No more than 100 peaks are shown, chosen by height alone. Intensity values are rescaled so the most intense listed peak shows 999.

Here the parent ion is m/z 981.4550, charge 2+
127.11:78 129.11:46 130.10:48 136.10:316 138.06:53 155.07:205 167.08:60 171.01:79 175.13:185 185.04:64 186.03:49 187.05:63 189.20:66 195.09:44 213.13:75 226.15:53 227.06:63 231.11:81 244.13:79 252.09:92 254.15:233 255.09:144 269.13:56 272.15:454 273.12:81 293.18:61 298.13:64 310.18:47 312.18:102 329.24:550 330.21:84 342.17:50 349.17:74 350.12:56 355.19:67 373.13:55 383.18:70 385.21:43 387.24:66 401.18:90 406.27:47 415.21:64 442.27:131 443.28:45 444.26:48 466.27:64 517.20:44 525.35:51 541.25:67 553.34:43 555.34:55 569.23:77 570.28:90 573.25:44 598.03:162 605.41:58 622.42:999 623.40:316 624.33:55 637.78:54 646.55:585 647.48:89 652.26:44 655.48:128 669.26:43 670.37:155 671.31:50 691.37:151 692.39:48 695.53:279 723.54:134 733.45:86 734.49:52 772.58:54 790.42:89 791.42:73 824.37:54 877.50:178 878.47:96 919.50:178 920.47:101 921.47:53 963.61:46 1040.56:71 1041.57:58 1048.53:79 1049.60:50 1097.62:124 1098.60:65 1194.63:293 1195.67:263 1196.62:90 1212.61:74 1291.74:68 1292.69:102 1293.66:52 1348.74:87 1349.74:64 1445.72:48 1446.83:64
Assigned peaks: 136.10 = Imm-Y | 175.13 = y1 | 189.20 = b2 | 272.15 = b3-H2O | 312.18 = y3-NH3 | 329.24 = y3 | 401.18 = b4-H2O | 525.35 = y5 | 555.34 = b6-H2O | 573.25 = b6 | 598.03 = y12-H3PO4++ | 605.41 = y6-NH3 | 622.42 = y6 | 623.40 = y6 13C | 646.55 = y13-H3PO4++ | 652.26 = b7-H2O | 670.37 = b7 | 671.31 = b7 13C | 691.37 = y7-H3PO4 | 692.39 = y7-H3PO4 13C | 695.53 = y13++ | 723.54 = y15-H3PO4++ | 790.42 = y8-H3PO4 | 824.37 = b9 | 877.50 = y9-H3PO4 | 878.47 = y9-H3PO4 13C | 1040.56 = y10-H3PO4 | 1041.57 = y10-H3PO4 13C | 1097.62 = y11-H3PO4 | 1098.60 = y11-H3PO4 13C | 1194.63 = y12-H3PO4 | 1291.74 = y13-H3PO4 | 1292.69 = y12 | 1293.66 = y12 13C | 1348.74 = y14-H3PO4 | 1349.74 = y14-H3PO4 13C | 1445.72 = y15-H3PO4 | 1446.83 = y14
Ranked matches:
1) STTEPGPPGYSVS(ph)PPVPGR (fair, 75%)
2) STTEPGPPGYS(ph)VSPPVPGR (speculative, 20%)
These differ only in where the modification sits.
Neutral mass: 1960.895 Da

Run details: This one is from Mus musculus. Instrument | Orbitrap Fusion Lumos. Fragment masses are of low resolution, good to about 0.5 m/z.